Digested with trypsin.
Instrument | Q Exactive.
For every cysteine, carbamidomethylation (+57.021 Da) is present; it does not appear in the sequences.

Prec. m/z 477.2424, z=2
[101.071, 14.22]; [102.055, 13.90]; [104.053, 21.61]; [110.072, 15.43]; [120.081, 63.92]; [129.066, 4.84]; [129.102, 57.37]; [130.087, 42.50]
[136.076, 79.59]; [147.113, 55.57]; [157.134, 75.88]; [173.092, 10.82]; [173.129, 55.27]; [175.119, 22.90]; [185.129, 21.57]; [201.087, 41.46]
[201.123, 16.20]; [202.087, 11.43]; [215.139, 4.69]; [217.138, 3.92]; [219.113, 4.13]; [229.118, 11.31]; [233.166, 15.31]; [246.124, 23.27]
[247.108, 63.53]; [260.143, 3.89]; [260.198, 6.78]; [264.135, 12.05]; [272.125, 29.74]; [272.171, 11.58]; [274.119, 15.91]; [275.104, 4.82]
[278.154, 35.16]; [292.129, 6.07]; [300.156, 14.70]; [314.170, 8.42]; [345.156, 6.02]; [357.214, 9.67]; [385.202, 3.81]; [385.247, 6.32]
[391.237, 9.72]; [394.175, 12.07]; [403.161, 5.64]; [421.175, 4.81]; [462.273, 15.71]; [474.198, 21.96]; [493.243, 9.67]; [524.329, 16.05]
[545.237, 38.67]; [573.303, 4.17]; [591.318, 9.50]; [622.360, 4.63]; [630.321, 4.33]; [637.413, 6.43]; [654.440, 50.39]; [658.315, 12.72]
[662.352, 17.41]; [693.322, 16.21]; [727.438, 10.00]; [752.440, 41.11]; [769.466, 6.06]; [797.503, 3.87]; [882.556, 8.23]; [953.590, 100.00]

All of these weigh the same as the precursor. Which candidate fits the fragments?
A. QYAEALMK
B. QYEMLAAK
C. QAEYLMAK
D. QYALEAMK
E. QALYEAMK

A, which is QYAEALMK.

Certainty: 99%
Identified fragments:
101.071,a1
102.055,imm. E
104.053,imm. M
129.102,y1-H2O
130.087,y1-NH3
136.076,imm. Y
147.113,y1
260.143,y2-H2O
264.135,a2
272.125,int. AEA
274.119,b2-H2O
275.104,b2-NH3
278.154,y2
292.129,b2
314.170,int. EAL
345.156,b3-H2O
391.237,y3
462.273,y4
474.198,b4-H2O
545.237,b5-H2O
573.303,y5-H2O
591.318,y5
658.315,b6-H2O
662.352,y6
Probably mixed in: AIDIIRPR, 2+, precursor 477.30. Ions: y1 175.119, b2 185.129, y2 272.171, b3 300.156, y5 654.440, y6 769.466, y7 882.556